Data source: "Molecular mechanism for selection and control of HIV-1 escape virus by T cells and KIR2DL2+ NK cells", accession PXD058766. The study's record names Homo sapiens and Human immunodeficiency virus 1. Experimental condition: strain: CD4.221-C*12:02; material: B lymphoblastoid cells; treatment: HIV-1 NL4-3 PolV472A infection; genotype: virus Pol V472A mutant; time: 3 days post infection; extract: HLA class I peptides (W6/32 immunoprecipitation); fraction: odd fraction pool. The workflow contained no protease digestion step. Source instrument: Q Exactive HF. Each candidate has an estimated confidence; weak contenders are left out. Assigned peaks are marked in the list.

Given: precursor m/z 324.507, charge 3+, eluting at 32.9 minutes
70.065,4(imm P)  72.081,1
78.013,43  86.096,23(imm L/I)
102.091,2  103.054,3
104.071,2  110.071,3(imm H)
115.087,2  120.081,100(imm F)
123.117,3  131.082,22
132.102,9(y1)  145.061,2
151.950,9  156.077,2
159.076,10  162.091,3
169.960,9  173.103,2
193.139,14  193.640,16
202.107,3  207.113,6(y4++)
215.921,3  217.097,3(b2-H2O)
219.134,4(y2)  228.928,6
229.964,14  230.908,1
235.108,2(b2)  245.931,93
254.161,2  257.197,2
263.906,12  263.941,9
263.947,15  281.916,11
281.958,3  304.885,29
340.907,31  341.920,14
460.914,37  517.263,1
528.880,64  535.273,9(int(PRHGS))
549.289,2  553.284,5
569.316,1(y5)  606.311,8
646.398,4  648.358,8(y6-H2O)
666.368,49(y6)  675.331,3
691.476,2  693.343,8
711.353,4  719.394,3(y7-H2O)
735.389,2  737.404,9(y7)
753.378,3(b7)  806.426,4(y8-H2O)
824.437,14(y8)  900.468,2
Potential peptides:
#1 FSAPRHGSL	0.99
Calculated monoisotopic mass: 970.4985 Da; Matched intensity: 32%; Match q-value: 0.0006; Source protein: Large ribosomal subunit protein uL3 (RPL3, P39023); Location: 6-14; Neutral mass: 970.499 Da